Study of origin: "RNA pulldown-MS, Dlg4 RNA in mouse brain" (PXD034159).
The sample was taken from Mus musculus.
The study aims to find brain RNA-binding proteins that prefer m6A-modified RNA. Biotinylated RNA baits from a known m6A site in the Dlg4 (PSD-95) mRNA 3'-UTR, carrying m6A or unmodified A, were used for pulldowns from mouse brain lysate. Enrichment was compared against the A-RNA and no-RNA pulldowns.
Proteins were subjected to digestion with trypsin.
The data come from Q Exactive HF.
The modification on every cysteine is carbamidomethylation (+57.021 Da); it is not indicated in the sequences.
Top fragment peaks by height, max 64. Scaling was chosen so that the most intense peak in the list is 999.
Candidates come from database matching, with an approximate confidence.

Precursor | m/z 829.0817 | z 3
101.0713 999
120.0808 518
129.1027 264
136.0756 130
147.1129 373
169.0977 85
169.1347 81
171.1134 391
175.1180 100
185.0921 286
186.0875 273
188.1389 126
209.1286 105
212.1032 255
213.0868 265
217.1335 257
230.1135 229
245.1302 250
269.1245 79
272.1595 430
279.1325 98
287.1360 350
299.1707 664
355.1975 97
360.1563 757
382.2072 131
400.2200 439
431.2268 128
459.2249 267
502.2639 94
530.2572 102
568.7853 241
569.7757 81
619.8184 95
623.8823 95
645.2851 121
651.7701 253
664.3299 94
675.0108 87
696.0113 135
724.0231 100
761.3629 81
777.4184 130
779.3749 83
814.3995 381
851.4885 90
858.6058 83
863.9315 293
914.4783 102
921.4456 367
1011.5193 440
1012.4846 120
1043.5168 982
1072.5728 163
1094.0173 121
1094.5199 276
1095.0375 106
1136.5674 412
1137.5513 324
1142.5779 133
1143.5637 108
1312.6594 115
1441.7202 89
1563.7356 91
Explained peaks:
101.0713  Q immonium
120.0808  F immonium
129.1027  y1-H2O
147.1129  y1
171.1134  b2
269.1245  int(GQT-H2O)
287.1360  int(GQT)
299.1707  b3
360.1563  int(PFD)
382.2072  b4-H2O
400.2200  b4
459.2249  int(PFDV)
530.2572  int(PFDVA)
619.8184  y10-NH3(2+)
645.2851  int(PFDVAD)
664.3299  y5
777.4184  y6
814.3995  y14(2+)
863.9315  y15(2+)
914.4783  y7
921.4456  y16(2+)
1043.5168  y8
1094.0173  y19(2+)
1094.5199  y19(2+) 13C
1142.5779  y9
1441.7202  y12
Peptide call: LGQTPFDVADEGLVEHLEM(ox)LQK (99%)
Modified residues: oxidation on M19 | Calculated monoisotopic mass: 2484.2206 Da | Precursor mass error: +1.1 ppm | Intensity explained: 57% | Cleavages seen: 13 of 21 | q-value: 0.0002 | Source protein: Protein phosphatase 1 regulatory subunit 12B (Ppp1r12b, Q8BG95) | Protein positions: 282-303 | Taxon: Mus musculus | Observed mass: 2484.223 Da